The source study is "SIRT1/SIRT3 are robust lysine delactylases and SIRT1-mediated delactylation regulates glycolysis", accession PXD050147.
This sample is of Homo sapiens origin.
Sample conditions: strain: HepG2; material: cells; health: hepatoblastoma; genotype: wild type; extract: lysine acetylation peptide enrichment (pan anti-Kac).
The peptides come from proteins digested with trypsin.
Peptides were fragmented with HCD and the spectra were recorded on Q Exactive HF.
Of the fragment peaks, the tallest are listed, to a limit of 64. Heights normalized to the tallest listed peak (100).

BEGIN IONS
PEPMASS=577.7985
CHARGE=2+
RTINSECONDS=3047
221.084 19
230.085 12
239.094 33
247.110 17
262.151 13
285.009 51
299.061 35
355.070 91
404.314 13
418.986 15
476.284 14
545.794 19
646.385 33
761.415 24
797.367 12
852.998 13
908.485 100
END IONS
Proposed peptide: VM(ox)FDK(ac)ITSR
Posterior probability: 99%
PTMs: oxidation on M2 and acetylation on K5
Monoisotopic mass: 1153.5801 Da
Precursor mass error: +2.0 ppm
Intensity explained: 39%
Backbone bonds with an ion: 5 of 8
Protein's organism: Homo sapiens
Neutral mass: 1153.582 Da
Peak identities:
  247.110 b2
  262.151 y2
  476.284 y4
  646.385 y5
  761.415 y6
  908.485 y7